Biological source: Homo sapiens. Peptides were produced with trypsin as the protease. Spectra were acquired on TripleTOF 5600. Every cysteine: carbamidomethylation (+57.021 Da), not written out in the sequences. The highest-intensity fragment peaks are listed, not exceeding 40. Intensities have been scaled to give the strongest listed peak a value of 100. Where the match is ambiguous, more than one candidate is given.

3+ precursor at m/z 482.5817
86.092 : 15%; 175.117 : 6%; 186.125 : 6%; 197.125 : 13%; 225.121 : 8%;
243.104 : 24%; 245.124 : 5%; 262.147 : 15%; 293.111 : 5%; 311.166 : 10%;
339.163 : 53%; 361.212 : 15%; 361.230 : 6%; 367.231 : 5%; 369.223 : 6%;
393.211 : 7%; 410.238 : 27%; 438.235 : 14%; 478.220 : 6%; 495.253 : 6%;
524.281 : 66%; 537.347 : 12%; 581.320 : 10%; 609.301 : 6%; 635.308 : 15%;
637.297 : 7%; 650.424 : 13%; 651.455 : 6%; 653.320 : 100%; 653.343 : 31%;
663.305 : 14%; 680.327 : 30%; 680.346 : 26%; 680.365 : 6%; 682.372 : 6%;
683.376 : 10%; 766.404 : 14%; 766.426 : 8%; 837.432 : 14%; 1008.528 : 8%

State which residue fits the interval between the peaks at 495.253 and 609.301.
The spacing of 114.048 matches asparagine (N), whose residue mass is 114.043.

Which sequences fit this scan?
{"[Gln->pyro-Glu]-QINVGNALEYVSR": 0.99}

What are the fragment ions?
y5 at 653.320, y4 at 524.281, b3 at 339.163, b7 at 680.327, a4 at 410.238, y3 at 361.212, y2 at 262.147, y5-H2O at 635.308, b4 at 438.235, y6 at 766.404, b7-NH3 at 663.305, y7 at 837.432, a2 at 197.125, a3 at 311.166, b2 at 225.121, y9 at 1008.528, y1 at 175.117, b5-NH3 at 478.220, b6 at 609.301, b5 at 495.253, y2-NH3 at 245.124, internal EY at 293.111

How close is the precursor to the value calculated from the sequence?
The m/z should be 482.5843 in theory, so the error is -5.4 ppm.